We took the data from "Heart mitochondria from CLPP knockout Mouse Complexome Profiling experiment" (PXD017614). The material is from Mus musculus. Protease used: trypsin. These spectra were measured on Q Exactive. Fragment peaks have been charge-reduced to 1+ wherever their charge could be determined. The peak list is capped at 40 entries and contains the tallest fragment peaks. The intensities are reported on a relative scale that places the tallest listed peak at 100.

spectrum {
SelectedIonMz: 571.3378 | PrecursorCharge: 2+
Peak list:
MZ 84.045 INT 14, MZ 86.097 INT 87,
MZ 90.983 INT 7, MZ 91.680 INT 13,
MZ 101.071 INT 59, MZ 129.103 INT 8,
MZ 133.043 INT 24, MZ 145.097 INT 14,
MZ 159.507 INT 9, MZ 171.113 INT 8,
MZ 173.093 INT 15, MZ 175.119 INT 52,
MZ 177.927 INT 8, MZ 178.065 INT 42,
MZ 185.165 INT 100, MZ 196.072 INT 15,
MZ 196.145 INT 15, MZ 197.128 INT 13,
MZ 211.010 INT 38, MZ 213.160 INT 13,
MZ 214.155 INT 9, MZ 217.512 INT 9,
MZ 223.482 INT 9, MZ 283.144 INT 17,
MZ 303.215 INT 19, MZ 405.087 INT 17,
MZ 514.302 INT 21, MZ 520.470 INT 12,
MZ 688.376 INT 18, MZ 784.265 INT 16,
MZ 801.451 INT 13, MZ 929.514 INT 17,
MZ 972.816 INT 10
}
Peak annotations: Imm-E-H2O at 84.045; Imm-L/I at 86.097; Imm-Q at 101.071; internal-LG at 171.113; y1 at 175.119; a2 at 185.165; b2 at 213.160; y2 at 303.215; y6 at 688.376; y8 at 929.514
ID: LVQLGQAEKR (secure)
Formula: C49H88N16O15; Theoretical neutral mass: 1140.6615 Da; Precursor mass error: -0.4 ppm; Cleavages seen: 4 of 9; Taxon: Mus musculus; Stretches of unproven order: L1-V2, Q3-L4, G5-E8